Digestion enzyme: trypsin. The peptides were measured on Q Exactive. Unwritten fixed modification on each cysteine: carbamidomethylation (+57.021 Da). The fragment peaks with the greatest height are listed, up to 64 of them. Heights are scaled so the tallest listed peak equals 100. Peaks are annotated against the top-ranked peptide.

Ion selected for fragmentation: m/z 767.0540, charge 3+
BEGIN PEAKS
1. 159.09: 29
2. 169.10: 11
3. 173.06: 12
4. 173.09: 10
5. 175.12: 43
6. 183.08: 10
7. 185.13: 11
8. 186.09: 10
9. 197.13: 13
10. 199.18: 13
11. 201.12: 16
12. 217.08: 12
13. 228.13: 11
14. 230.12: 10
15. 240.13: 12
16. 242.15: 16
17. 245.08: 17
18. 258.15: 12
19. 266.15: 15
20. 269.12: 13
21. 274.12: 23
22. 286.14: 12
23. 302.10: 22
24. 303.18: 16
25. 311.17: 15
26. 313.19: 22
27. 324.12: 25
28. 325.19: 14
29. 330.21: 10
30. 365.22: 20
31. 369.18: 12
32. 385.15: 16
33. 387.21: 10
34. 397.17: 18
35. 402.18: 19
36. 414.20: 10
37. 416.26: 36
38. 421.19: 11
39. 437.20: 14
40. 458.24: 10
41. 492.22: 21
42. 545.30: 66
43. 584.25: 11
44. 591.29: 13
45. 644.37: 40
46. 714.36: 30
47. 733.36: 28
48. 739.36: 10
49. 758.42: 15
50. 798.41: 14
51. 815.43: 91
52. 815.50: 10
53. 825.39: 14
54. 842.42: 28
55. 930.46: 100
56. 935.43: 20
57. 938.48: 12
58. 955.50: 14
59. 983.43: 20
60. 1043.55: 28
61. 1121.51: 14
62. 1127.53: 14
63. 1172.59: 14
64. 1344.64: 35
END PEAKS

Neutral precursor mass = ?
2298.140 Da, found by subtracting 1.00728 from the m/z and multiplying the difference by 3.

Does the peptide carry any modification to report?
Modifications to report: none.

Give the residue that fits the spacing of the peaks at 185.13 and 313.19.
Subtraction gives 128.06, which matches the residue mass of glutamine (Q) (128.06).

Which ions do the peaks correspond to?
930.46 y8
815.43 y7
545.30 y4
175.12 y1
644.37 y5
416.26 y3
1344.64 y12
714.36 b6
842.42 b7
1043.55 y9
274.12 int(CL)
313.19 b3
302.10 int(GDE)
402.18 int(QCL)
245.08 int(DE)
303.18 y2
242.15 int(LQ)
758.42 y6
798.41 y7-NH3
1172.59 y10
955.50 b8
825.39 b7-NH3
173.06 int(GD)
217.08 int(DE-CO)
938.48 b8-NH3
286.14 int(IGD)
185.13 b2

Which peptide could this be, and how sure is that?
* LAQCLQQIGDELDGNVELQR (confidence 90%)

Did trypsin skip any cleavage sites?
No missed sites.

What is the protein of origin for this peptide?
BCL2 associated X, apoptosis regulator a (LOC127355907, A0A8C4H3M6), residues 74 to 93; number of other genes with the same peptide: 1.